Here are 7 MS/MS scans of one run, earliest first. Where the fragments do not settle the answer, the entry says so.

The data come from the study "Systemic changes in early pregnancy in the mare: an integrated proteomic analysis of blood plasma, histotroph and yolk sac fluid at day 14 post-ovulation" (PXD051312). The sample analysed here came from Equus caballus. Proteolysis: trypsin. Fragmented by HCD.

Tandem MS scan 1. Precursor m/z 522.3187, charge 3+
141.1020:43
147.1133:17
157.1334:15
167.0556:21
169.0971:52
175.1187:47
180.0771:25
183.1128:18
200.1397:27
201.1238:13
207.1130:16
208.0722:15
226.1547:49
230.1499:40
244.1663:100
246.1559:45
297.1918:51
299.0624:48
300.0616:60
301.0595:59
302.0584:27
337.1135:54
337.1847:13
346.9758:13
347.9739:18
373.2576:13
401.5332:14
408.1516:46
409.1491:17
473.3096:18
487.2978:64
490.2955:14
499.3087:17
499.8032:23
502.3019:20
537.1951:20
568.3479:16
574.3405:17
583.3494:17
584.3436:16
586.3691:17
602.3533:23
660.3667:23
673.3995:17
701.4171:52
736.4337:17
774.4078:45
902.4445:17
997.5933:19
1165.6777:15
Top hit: LSAKPAPAKVETKPK (confidence 0.99)
PTMs: none
Cleavages seen: 9 of 14
Residues whose order the peaks leave open: L1-S2, A3-K4, P5-A6, P7-A8, T12-K13
Annotation:
141.1020:43 (unknown)
147.1133:17 (y1)
157.1334:15 (unknown)
167.0556:21 (unknown)
169.0971:52 (unknown)
175.1187:47 (unknown)
180.0771:25 (unknown)
183.1128:18 (b2-H2O)
200.1397:27 (unknown)
201.1238:13 (b2)
207.1130:16 (unknown)
208.0722:15 (unknown)
226.1547:49 (y2-H2O)
230.1499:40 (unknown)
244.1663:100 (y2)
246.1559:45 (unknown)
297.1918:51 (AKP internal)
299.0624:48 (unknown)
300.0616:60 (unknown)
301.0595:59 (unknown)
302.0584:27 (unknown)
337.1135:54 (unknown)
337.1847:13 (unknown)
346.9758:13 (unknown)
347.9739:18 (unknown)
373.2576:13 (unknown)
401.5332:14 (unknown)
408.1516:46 (unknown)
409.1491:17 (unknown)
473.3096:18 (y4)
487.2978:64 (unknown)
490.2955:14 (y9-H2O 2+)
499.3087:17 (y9 2+)
499.8032:23 (unknown)
502.3019:20 (unknown)
537.1951:20 (unknown)
568.3479:16 (b6)
574.3405:17 (y11-H2O 2+)
583.3494:17 (y11 2+)
584.3436:16 (y5-H2O)
586.3691:17 (unknown)
602.3533:23 (y5)
660.3667:23 (unknown)
673.3995:17 (unknown)
701.4171:52 (y6)
736.4337:17 (b8)
774.4078:45 (unknown)
902.4445:17 (unknown)
997.5933:19 (y9)
1165.6777:15 (y11)

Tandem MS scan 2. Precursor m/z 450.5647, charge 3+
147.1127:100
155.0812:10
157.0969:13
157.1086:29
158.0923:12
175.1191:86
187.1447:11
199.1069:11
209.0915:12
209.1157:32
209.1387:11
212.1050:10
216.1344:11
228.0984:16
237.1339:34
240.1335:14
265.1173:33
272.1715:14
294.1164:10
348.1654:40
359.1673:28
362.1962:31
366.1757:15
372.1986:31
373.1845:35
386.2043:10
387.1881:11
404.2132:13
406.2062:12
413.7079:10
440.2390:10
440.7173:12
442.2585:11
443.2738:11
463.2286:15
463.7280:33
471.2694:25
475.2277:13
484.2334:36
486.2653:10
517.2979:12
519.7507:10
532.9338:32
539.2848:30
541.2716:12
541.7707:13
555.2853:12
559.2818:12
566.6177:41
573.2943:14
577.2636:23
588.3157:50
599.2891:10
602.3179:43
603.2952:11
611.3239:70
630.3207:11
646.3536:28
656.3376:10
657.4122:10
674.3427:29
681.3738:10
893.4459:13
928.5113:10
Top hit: RSEISTHSSAFK (confidence 0.99)
PTMs: none
Cleavages seen: 6 of 11
Residues whose order the peaks leave open: R1-E3, S8-F11
Annotation:
147.1127:100 (y1)
155.0812:10 (unknown)
157.0969:13 (unknown)
157.1086:29 (unknown)
158.0923:12 (unknown)
175.1191:86 (unknown)
187.1447:11 (unknown)
199.1069:11 (unknown)
209.0915:12 (unknown)
209.1157:32 (unknown)
209.1387:11 (unknown)
212.1050:10 (unknown)
216.1344:11 (unknown)
228.0984:16 (unknown)
237.1339:34 (unknown)
240.1335:14 (unknown)
265.1173:33 (unknown)
272.1715:14 (unknown)
294.1164:10 (unknown)
348.1654:40 (unknown)
359.1673:28 (unknown)
362.1962:31 (unknown)
366.1757:15 (unknown)
372.1986:31 (unknown)
373.1845:35 (b3)
386.2043:10 (unknown)
387.1881:11 (unknown)
404.2132:13 (unknown)
406.2062:12 (b7 2+)
413.7079:10 (unknown)
440.2390:10 (unknown)
440.7173:12 (b8-H2O 2+)
442.2585:11 (unknown)
443.2738:11 (unknown)
463.2286:15 (unknown)
463.7280:33 (unknown)
471.2694:25 (unknown)
475.2277:13 (unknown)
484.2334:36 (b9-H2O 2+)
486.2653:10 (b4)
517.2979:12 (unknown)
519.7507:10 (b10-H2O 2+)
532.9338:32 (unknown)
539.2848:30 (y5)
541.2716:12 (unknown)
541.7707:13 (unknown)
555.2853:12 (b5-H2O)
559.2818:12 (unknown)
566.6177:41 (unknown)
573.2943:14 (b5)
577.2636:23 (unknown)
588.3157:50 (unknown)
599.2891:10 (unknown)
602.3179:43 (unknown)
603.2952:11 (unknown)
611.3239:70 (unknown)
630.3207:11 (unknown)
646.3536:28 (a6)
656.3376:10 (b6-H2O)
657.4122:10 (unknown)
674.3427:29 (b6)
681.3738:10 (unknown)
893.4459:13 (unknown)
928.5113:10 (unknown)

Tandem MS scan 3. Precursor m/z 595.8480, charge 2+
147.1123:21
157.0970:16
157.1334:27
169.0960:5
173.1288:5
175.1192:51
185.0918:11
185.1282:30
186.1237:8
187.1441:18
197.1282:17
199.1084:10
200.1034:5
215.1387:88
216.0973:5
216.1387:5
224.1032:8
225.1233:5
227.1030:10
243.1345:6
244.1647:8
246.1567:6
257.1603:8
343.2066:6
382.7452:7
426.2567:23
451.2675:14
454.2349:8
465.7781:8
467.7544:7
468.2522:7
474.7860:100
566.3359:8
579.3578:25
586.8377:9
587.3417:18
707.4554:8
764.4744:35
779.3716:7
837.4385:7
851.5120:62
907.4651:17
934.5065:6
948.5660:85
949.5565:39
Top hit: ELPSGKKYLR (confidence 0.99)
PTMs: none
Cleavages seen: 7 of 9
Residues whose order the peaks leave open: E1-L2, Y8-L9
Annotation:
147.1123:21 (unknown)
157.0970:16 (PS-CO internal)
157.1334:27 (unknown)
169.0960:5 (unknown)
173.1288:5 (unknown)
175.1192:51 (y1)
185.0918:11 (PS internal)
185.1282:30 (unknown)
186.1237:8 (GK internal)
187.1441:18 (unknown)
197.1282:17 (unknown)
199.1084:10 (unknown)
200.1034:5 (unknown)
215.1387:88 (a2)
216.0973:5 (unknown)
216.1387:5 (unknown)
224.1032:8 (unknown)
225.1233:5 (b2-H2O)
227.1030:10 (unknown)
243.1345:6 (b2)
244.1647:8 (unknown)
246.1567:6 (unknown)
257.1603:8 (unknown)
343.2066:6 (unknown)
382.7452:7 (y6 2+)
426.2567:23 (y7 2+)
451.2675:14 (y3)
454.2349:8 (unknown)
465.7781:8 (y8-H2O 2+)
467.7544:7 (unknown)
468.2522:7 (unknown)
474.7860:100 (y8 2+)
566.3359:8 (unknown)
579.3578:25 (y4)
586.8377:9 (unknown)
587.3417:18 (p-NH3 2+)
707.4554:8 (y5)
764.4744:35 (y6)
779.3716:7 (unknown)
837.4385:7 (unknown)
851.5120:62 (y7)
907.4651:17 (unknown)
934.5065:6 (unknown)
948.5660:85 (y8)
949.5565:39 (unknown)

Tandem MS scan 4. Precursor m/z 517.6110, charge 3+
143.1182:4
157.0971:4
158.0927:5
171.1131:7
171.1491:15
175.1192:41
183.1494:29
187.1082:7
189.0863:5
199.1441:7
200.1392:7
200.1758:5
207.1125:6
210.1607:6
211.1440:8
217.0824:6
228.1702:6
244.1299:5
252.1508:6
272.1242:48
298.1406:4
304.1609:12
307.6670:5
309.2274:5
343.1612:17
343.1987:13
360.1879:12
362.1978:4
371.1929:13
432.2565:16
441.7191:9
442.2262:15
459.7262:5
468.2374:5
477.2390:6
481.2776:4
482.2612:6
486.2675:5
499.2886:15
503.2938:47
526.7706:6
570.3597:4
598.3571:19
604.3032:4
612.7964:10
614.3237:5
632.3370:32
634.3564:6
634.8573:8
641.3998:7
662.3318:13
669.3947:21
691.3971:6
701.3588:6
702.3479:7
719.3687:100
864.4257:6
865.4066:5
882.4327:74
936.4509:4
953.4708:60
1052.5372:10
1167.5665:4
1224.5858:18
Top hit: KVVGDVAYSEAKER (confidence 0.99)
PTMs: none
Cleavages seen: 12 of 13
Residues whose order the peaks leave open: K1-V2
Annotation:
143.1182:4 (VA-CO internal)
157.0971:4 (VG internal)
158.0927:5 (y1-NH3)
171.1131:7 (VA internal)
171.1491:15 (VV-CO internal)
175.1192:41 (y1)
183.1494:29 (unknown)
187.1082:7 (unknown)
189.0863:5 (SE-CO internal)
199.1441:7 (VV internal)
200.1392:7 (AK internal)
200.1758:5 (a2)
207.1125:6 (unknown)
210.1607:6 (b2-H2O)
211.1440:8 (b2-NH3)
217.0824:6 (SE internal)
228.1702:6 (b2)
244.1299:5 (unknown)
252.1508:6 (y4 2+)
272.1242:48 (VGD internal)
298.1406:4 (unknown)
304.1609:12 (y2)
307.6670:5 (y5-H2O 2+)
309.2274:5 (b3-H2O)
343.1612:17 (GDVA internal)
343.1987:13 (unknown)
360.1879:12 (y6 2+)
362.1978:4 (unknown)
371.1929:13 (VVGD internal)
432.2565:16 (y3)
441.7191:9 (y7 2+)
442.2262:15 (unknown)
459.7262:5 (unknown)
468.2374:5 (y8-H2O 2+)
477.2390:6 (y8 2+)
481.2776:4 (b5-H2O)
482.2612:6 (b5-NH3)
486.2675:5 (y4-NH3)
499.2886:15 (b5)
503.2938:47 (y4)
526.7706:6 (y9 2+)
570.3597:4 (a6)
598.3571:19 (b6)
604.3032:4 (unknown)
612.7964:10 (y11 2+)
614.3237:5 (y5-H2O)
632.3370:32 (y5)
634.3564:6 (unknown)
634.8573:8 (unknown)
641.3998:7 (a7)
662.3318:13 (y12 2+)
669.3947:21 (b7)
691.3971:6 (unknown)
701.3588:6 (y6-H2O)
702.3479:7 (y6-NH3)
719.3687:100 (y6)
864.4257:6 (y7-H2O)
865.4066:5 (y7-NH3)
882.4327:74 (y7)
936.4509:4 (y8-NH3)
953.4708:60 (y8)
1052.5372:10 (y9)
1167.5665:4 (y10)
1224.5858:18 (y11)

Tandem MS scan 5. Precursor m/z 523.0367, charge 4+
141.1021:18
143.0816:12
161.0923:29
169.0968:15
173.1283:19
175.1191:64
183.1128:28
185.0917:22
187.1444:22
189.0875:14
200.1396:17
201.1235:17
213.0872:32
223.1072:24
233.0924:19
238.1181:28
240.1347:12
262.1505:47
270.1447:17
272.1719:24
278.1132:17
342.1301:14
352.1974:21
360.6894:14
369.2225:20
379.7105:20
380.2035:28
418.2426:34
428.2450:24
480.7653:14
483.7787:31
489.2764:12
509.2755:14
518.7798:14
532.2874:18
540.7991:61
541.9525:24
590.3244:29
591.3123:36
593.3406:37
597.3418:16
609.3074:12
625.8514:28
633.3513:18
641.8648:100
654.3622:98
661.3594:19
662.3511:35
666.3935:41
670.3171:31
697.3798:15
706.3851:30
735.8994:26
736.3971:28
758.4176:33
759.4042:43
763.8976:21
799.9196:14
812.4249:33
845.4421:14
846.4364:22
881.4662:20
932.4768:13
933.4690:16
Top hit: KAKYQYGGLNSGRPVTPPR (confidence 0.99)
PTMs: none
Cleavages seen: 12 of 18
Residues whose order the peaks leave open: K1-A2, K3-Y4, S11-R13, P14-T16
Annotation:
141.1021:18 (unknown)
143.0816:12 (unknown)
161.0923:29 (unknown)
169.0968:15 (unknown)
173.1283:19 (unknown)
175.1191:64 (y1)
183.1128:28 (b2-NH3)
185.0917:22 (unknown)
187.1444:22 (unknown)
189.0875:14 (unknown)
200.1396:17 (b2)
201.1235:17 (unknown)
213.0872:32 (unknown)
223.1072:24 (unknown)
233.0924:19 (unknown)
238.1181:28 (unknown)
240.1347:12 (unknown)
262.1505:47 (unknown)
270.1447:17 (unknown)
272.1719:24 (y2)
278.1132:17 (YGG internal)
342.1301:14 (unknown)
352.1974:21 (y3-NH3)
360.6894:14 (unknown)
369.2225:20 (y3)
379.7105:20 (unknown)
380.2035:28 (unknown)
418.2426:34 (unknown)
428.2450:24 (unknown)
480.7653:14 (unknown)
483.7787:31 (y9 2+)
489.2764:12 (unknown)
509.2755:14 (unknown)
518.7798:14 (p-NH3 4+)
532.2874:18 (y10-NH3 2+)
540.7991:61 (y10 2+)
541.9525:24 (unknown)
590.3244:29 (unknown)
591.3123:36 (unknown)
593.3406:37 (unknown)
597.3418:16 (y11 2+)
609.3074:12 (unknown)
625.8514:28 (y12 2+)
633.3513:18 (unknown)
641.8648:100 (unknown)
654.3622:98 (y13 2+)
661.3594:19 (unknown)
662.3511:35 (unknown)
666.3935:41 (y6)
670.3171:31 (unknown)
697.3798:15 (unknown)
706.3851:30 (unknown)
735.8994:26 (y14 2+)
736.3971:28 (y14 2+ M+1)
758.4176:33 (unknown)
759.4042:43 (unknown)
763.8976:21 (unknown)
799.9196:14 (y15 2+)
812.4249:33 (unknown)
845.4421:14 (unknown)
846.4364:22 (unknown)
881.4662:20 (unknown)
932.4768:13 (unknown)
933.4690:16 (unknown)

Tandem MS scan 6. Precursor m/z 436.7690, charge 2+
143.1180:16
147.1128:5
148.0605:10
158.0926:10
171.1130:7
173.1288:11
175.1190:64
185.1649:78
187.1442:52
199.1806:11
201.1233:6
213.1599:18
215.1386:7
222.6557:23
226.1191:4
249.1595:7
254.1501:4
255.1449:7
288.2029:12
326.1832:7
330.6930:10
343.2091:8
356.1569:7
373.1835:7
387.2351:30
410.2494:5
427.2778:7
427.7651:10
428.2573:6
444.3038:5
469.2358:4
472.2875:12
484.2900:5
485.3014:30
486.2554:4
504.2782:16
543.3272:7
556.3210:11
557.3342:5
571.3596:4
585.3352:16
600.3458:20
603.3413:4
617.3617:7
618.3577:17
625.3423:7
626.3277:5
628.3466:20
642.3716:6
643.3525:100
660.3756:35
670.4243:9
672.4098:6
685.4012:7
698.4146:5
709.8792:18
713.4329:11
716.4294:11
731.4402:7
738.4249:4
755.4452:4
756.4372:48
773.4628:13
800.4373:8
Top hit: RLVDTLR (confidence 0.80) / RLDISLR (confidence 0.05)
Annotation (first sequence):
143.1180:16 (unknown)
147.1128:5 (unknown)
148.0605:10 (unknown)
158.0926:10 (y1-NH3)
171.1130:7 (unknown)
173.1288:11 (unknown)
175.1190:64 (y1)
185.1649:78 (unknown)
187.1442:52 (unknown)
199.1806:11 (unknown)
201.1233:6 (unknown)
213.1599:18 (unknown)
215.1386:7 (unknown)
222.6557:23 (unknown)
226.1191:4 (unknown)
249.1595:7 (unknown)
254.1501:4 (unknown)
255.1449:7 (unknown)
288.2029:12 (y2)
326.1832:7 (unknown)
330.6930:10 (unknown)
343.2091:8 (unknown)
356.1569:7 (unknown)
373.1835:7 (unknown)
387.2351:30 (unknown)
410.2494:5 (unknown)
427.2778:7 (unknown)
427.7651:10 (p-H2O 2+)
428.2573:6 (p-NH3 2+)
444.3038:5 (unknown)
469.2358:4 (unknown)
472.2875:12 (unknown)
484.2900:5 (b4)
485.3014:30 (unknown)
486.2554:4 (unknown)
504.2782:16 (y4)
543.3272:7 (unknown)
556.3210:11 (unknown)
557.3342:5 (unknown)
571.3596:4 (unknown)
585.3352:16 (b5)
600.3458:20 (unknown)
603.3413:4 (y5)
617.3617:7 (unknown)
618.3577:17 (unknown)
625.3423:7 (unknown)
626.3277:5 (unknown)
628.3466:20 (unknown)
642.3716:6 (unknown)
643.3525:100 (unknown)
660.3756:35 (unknown)
670.4243:9 (a6)
672.4098:6 (unknown)
685.4012:7 (unknown)
698.4146:5 (b6)
709.8792:18 (unknown)
713.4329:11 (unknown)
716.4294:11 (y6)
731.4402:7 (unknown)
738.4249:4 (unknown)
755.4452:4 (unknown)
756.4372:48 (unknown)
773.4628:13 (unknown)
800.4373:8 (unknown)

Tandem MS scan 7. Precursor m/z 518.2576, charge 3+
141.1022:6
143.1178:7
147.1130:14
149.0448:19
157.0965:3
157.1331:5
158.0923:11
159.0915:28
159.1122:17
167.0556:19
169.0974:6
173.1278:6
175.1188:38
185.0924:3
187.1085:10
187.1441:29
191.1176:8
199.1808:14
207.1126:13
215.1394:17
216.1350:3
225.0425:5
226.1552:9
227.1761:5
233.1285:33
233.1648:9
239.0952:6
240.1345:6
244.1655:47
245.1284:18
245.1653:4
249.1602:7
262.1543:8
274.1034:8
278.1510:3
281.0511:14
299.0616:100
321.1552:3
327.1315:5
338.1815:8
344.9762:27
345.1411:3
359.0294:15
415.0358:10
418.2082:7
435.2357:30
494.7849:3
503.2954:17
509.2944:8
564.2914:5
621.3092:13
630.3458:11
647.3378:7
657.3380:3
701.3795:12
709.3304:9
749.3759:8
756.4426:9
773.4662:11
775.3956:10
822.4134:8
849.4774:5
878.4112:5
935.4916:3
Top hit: SKAMTGVEQWPYR (confidence 0.99)
PTMs: none
Cleavages seen: 8 of 12
Residues whose order the peaks leave open: S1-K2, A3-M4, T5-V7
Annotation:
141.1022:6 (unknown)
143.1178:7 (unknown)
147.1130:14 (unknown)
149.0448:19 (unknown)
157.0965:3 (unknown)
157.1331:5 (unknown)
158.0923:11 (y1-NH3)
159.0915:28 (W immonium)
159.1122:17 (unknown)
167.0556:19 (unknown)
169.0974:6 (unknown)
173.1278:6 (unknown)
175.1188:38 (y1)
185.0924:3 (unknown)
187.1085:10 (unknown)
187.1441:29 (unknown)
191.1176:8 (unknown)
199.1808:14 (unknown)
207.1126:13 (unknown)
215.1394:17 (unknown)
216.1350:3 (b2)
225.0425:5 (unknown)
226.1552:9 (unknown)
227.1761:5 (unknown)
233.1285:33 (unknown)
233.1648:9 (unknown)
239.0952:6 (unknown)
240.1345:6 (unknown)
244.1655:47 (unknown)
245.1284:18 (unknown)
245.1653:4 (unknown)
249.1602:7 (unknown)
262.1543:8 (unknown)
274.1034:8 (unknown)
278.1510:3 (unknown)
281.0511:14 (unknown)
299.0616:100 (unknown)
321.1552:3 (y2-NH3)
327.1315:5 (unknown)
338.1815:8 (y2)
344.9762:27 (unknown)
345.1411:3 (unknown)
359.0294:15 (unknown)
415.0358:10 (unknown)
418.2082:7 (b4)
435.2357:30 (y3)
494.7849:3 (unknown)
503.2954:17 (unknown)
509.2944:8 (unknown)
564.2914:5 (unknown)
621.3092:13 (y4)
630.3458:11 (unknown)
647.3378:7 (unknown)
657.3380:3 (b7-H2O)
701.3795:12 (unknown)
709.3304:9 (unknown)
749.3759:8 (y5)
756.4426:9 (unknown)
773.4662:11 (unknown)
775.3956:10 (unknown)
822.4134:8 (unknown)
849.4774:5 (unknown)
878.4112:5 (y6)
935.4916:3 (unknown)